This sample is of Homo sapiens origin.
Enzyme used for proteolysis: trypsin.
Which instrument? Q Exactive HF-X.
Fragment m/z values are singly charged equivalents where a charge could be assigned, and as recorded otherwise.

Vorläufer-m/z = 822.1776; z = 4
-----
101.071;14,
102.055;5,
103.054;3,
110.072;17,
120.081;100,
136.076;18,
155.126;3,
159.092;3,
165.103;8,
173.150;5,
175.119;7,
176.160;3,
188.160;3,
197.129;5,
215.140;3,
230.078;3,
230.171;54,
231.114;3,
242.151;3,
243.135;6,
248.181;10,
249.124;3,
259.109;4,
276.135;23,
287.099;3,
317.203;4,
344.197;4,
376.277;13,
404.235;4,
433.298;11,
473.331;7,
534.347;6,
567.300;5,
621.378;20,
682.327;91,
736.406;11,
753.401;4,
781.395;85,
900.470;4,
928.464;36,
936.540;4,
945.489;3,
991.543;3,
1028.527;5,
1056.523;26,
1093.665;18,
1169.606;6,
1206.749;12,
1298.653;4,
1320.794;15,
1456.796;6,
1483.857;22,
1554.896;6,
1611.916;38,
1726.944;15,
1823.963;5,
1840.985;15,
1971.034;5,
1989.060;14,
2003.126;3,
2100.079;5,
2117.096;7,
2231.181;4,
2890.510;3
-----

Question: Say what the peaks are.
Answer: y1 +K(tmt) 376.277, y2 +G 433.298, y3 +T 534.347, y4 +S 621.378, y5 +D 736.406, y6 +K(tmt) 1093.665, y7 +I 1206.749, y8 +N 1320.794, y9 +Y 1483.857, y10 +A 1554.896, y11 +G 1611.916, y12 +D 1726.944, y13 +N 1840.985, y15 +EF 2117.096, b1 +(tmt)-S 317.203, b2 +S 404.235, b3 +Y 567.300, b4 +D 682.327, b5 +V 781.395, b6 +F 928.464, b7 +Q 1056.523, b8 +L 1169.606, b9 +E 1298.653, y13-NH3 1823.963, y14-NH3 1971.034, y15-NH3 2100.079, a5 753.401, a6 900.470, a7 1028.527, internal LE-CO 215.140, internal ND 230.078, internal QL 242.151, internal LE 243.135, internal FQ 276.135, internal NDG 287.099, immonium Q 101.071, immonium E 102.055, immonium F 120.081, immonium Y 136.076, cleaved tag 230.171

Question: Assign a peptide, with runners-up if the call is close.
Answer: (tmt)-SSYDVFQLEFNDGAYNIK(tmt)DSTGK(tmt)
How sure: 99%